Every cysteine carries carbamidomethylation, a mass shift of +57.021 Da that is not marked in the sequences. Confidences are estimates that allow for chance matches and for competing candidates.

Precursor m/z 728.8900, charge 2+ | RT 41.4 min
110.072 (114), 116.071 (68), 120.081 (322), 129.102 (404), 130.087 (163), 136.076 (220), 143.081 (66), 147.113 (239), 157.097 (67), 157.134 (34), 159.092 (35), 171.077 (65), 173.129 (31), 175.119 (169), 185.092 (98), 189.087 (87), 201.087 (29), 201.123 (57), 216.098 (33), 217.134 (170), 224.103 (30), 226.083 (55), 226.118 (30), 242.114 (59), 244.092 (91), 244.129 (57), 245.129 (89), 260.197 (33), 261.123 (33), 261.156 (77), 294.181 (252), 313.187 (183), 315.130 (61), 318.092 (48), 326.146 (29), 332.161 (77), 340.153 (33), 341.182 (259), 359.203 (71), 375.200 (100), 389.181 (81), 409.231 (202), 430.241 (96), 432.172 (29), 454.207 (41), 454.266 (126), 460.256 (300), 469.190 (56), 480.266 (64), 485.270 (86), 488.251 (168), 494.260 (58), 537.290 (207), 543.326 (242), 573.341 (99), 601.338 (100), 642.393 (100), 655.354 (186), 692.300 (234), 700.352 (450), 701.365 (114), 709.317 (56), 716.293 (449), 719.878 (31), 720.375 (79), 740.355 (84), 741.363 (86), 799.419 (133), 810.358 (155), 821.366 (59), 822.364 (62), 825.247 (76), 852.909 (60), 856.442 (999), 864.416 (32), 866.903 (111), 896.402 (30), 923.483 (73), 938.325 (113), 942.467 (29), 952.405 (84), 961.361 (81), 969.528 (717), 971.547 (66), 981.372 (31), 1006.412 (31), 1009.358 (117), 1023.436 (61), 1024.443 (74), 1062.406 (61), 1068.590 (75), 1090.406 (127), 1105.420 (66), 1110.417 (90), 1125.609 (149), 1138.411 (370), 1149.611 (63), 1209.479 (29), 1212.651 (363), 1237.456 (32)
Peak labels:
y1+ +R	175.119
y3+ +PH	409.231
y4+ +A	480.266
y5+ +G	537.290
y6+ +Y	700.352
y7+ +V	799.419
y8+ +G	856.442
y9+ +I	969.528
y9++	485.270
y10+ +V	1068.590
y11+ +G	1125.609
y12+ +S	1212.651
y13++ +P	655.354
b2+ +FP	245.129
b3+ +S	332.161
b4+ +G	389.181
b5+ +V	488.251
b6+ +I	601.338
a2+	217.134
a5+	460.256
a6+	573.341
precursor-H2O++	719.878
precursor-NH3++	720.375
int. GV-CO	129.102
int. GV	157.097
int. PS	185.092
int. PSG-H2O	224.103
int. GAP	226.118
int. PSG	242.114
int. SGV	244.129
int. PSGV	341.182
int. PSGVI	454.266
H immonium	110.072
F immonium	120.081
Y immonium	136.076
Assignment: FPSGVIGVYGAPHR (prob. 0.99)
Modified residues: none; Molecular formula: C68H101N19O17; Theoretical neutral mass: 1455.7623 Da; Share of listed intensity explained: 54%; Backbone bonds with an ion: 12 of 13; From protein: Doublecortin domain-containing protein 2B (DCDC2B, A2VCK2); Species: Homo sapiens; Stretches of unproven order: P12-H13

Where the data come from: Organism(s): Homo sapiens. Fragmented using HCD.